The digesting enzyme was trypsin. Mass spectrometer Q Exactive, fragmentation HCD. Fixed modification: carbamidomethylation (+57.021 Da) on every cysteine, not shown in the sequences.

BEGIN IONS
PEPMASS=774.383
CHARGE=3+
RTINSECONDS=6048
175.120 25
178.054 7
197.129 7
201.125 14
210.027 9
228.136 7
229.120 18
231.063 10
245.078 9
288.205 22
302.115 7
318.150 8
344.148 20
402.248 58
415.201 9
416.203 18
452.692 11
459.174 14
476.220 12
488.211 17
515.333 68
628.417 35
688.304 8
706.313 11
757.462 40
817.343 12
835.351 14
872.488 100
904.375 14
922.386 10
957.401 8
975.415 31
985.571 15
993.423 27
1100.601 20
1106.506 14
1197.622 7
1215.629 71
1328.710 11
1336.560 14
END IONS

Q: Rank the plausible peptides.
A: AVM(+15.99)GTTEESAIDDLDEILNIR (secure, 99%)

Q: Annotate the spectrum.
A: 175.12 -> y1 | 201.13 -> int ID-CO | 228.14 -> int LN | 229.12 -> int ID | 231.06 -> int DD | 245.08 -> int DE | 288.21 -> y2 | 318.15 -> b3 | 344.15 -> int IDD | 402.25 -> y3 | 459.17 -> int DDLD | 476.22 -> b5 | 515.33 -> y4 | 628.42 -> y5 | 688.30 -> b7-H2O | 706.31 -> b7 | 757.46 -> y6 | 817.34 -> b8-H2O | 835.35 -> b8 | 872.49 -> y7 | 904.38 -> b9-H2O | 922.39 -> b9 | 975.42 -> b10-H2O | 985.57 -> y8 | 993.42 -> b10 | 1100.60 -> y9 | 1106.51 -> b11 | 1197.62 -> y10-H2O | 1215.63 -> y10 | 1328.71 -> y11 | 1336.56 -> b13